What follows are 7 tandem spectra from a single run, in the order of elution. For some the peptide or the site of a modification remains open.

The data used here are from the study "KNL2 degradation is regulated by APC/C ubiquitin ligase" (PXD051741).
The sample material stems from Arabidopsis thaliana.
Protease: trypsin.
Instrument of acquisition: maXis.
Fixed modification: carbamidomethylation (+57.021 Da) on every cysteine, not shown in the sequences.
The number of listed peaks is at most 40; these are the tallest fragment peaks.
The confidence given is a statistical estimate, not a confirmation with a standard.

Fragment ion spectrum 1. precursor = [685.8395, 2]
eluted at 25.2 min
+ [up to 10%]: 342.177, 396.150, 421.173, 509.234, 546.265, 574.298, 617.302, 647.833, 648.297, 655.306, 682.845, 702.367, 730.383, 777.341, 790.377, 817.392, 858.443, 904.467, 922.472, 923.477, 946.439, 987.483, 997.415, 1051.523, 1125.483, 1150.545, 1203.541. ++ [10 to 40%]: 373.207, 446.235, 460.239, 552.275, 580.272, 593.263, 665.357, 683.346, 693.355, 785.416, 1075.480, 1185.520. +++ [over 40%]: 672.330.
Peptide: GSSVHITDGPCLK (about even, 55%)
Assignments: 574.298 y_5, 790.377 y_7

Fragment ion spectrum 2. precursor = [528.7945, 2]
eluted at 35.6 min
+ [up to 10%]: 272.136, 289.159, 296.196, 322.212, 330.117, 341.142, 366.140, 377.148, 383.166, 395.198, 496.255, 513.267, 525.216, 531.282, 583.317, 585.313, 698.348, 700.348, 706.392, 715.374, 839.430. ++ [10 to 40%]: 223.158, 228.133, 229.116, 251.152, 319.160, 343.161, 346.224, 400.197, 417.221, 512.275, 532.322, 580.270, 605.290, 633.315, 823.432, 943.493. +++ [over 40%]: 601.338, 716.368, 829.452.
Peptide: LNIDALQNR (highly likely, 95%)
Assignments: 289.159 y_2, 417.221 y_3, 601.338 y_5, 716.368 y_6, 829.452 y_7, 943.493 y_8, 228.133 b_2, 272.136 y_2-NH3, 400.197 y_3-NH3, 698.348 y_6-H2O, 229.116 ID internal, 343.161 NID internal

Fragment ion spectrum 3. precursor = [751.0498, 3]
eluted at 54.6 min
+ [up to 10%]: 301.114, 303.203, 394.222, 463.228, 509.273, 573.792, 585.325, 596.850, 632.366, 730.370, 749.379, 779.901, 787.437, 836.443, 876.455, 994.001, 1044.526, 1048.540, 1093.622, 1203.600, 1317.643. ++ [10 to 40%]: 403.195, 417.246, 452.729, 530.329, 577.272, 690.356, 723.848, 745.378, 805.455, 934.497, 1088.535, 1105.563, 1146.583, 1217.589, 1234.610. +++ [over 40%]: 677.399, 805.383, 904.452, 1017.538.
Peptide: unknown

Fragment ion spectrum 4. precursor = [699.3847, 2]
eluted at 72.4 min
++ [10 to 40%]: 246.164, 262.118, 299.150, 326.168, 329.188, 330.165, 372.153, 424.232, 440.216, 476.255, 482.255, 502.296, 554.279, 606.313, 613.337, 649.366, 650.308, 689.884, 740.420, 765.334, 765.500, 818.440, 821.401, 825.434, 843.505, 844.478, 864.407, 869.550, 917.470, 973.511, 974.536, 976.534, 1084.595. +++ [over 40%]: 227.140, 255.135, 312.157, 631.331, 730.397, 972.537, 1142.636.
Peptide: not identified

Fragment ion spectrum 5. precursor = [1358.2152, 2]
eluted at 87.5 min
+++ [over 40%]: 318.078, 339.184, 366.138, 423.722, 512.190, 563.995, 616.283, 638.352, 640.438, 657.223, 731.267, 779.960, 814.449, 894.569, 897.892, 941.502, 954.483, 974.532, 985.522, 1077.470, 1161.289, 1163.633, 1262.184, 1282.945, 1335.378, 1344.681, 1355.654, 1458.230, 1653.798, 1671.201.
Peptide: NFQPELVIYNAGTDILDGDPLGLLK (about even, 55%)
Assignments: 640.438 y_6, 1163.633 y_22++, 616.283 b_5, 941.502 b_8, 985.522 y_19-NH3++

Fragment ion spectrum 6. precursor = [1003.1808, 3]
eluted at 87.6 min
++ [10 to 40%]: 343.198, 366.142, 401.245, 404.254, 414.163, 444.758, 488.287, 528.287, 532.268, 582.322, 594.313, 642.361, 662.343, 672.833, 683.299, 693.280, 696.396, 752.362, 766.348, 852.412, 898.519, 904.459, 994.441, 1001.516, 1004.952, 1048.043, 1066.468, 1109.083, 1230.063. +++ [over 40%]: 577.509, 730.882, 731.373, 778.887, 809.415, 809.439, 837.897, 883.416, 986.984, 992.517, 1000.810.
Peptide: YLSLGPQDEQEEAATGLLGILFSSAEIR (about even, 60%)
Assignments: 488.287 y_4, 662.343 y_6, 809.415 y_7

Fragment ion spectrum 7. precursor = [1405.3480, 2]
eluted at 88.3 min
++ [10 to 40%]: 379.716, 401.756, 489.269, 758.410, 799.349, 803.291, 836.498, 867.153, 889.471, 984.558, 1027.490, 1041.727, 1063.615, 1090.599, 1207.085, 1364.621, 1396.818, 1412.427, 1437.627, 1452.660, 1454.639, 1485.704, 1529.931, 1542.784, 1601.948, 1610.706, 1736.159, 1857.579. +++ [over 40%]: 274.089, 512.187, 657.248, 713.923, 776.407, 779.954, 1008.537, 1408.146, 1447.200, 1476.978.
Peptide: no reliable match